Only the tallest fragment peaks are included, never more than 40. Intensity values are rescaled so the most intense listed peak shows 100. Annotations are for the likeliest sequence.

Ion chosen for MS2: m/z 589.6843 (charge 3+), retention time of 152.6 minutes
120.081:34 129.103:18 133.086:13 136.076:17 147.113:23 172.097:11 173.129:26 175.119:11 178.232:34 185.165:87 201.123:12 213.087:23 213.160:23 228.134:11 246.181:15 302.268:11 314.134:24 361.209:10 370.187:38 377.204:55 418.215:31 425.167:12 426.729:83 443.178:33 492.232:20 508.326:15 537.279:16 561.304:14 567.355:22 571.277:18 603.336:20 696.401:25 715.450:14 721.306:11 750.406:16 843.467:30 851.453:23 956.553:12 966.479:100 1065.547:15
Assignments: 120.081 is Imm-F; 173.129 is a2; 201.123 is b2; 567.355 is y5; 696.401 is y6; 843.467 is y7; 956.553 is y8
Proposed peptide: TVLDLAVVLFETATLR[Label:13C(6)] (confidence 90%)
Mods: a heavy SILAC label on R16
Elemental formula: C75[13C]6H137N19O24
Theoretical neutral mass: 1766.0285 Da
Mass error: +1.4 ppm
Share of listed intensity explained: 16%
Species: Homo sapiens
Precursor neutral mass: 1766.031 Da

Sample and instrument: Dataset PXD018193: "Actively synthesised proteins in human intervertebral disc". The specimen is from Homo sapiens. Proteins were digested with trypsin. MS instrument: Orbitrap Fusion Lumos | fragmentation: HCD.